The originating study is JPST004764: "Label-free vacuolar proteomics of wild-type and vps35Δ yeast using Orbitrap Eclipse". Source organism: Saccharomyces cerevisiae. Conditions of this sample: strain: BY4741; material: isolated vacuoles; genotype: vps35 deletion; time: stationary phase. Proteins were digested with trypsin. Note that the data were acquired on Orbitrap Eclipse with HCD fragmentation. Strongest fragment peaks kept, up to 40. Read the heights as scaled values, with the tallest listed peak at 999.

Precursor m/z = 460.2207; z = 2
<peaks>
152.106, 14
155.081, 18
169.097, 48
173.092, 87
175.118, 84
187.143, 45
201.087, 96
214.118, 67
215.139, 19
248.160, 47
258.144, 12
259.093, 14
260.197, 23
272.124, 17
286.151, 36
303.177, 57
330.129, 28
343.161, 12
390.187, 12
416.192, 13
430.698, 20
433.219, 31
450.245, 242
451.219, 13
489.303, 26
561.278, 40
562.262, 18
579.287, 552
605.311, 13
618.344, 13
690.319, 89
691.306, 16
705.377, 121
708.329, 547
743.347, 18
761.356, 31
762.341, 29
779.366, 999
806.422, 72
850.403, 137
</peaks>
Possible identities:
1) QDATDELK - good
Precursor mass error: -2.8 ppm | Explained intensity: 1% | Bonds covered: 2 of 7 | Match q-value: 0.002 | Taxon: Saccharomyces cerevisiae | Precursor neutral mass: 918.427 Da
Matched peaks: {"y2": 260.197, "y5": 605.311, "precursor-H2O++": 451.219}
Probable co-eluting peptide: LTSETQLK/2 at m/z 460.26, with b2 215.139, y4 489.303, y5 618.344, y6 705.377, y7 806.422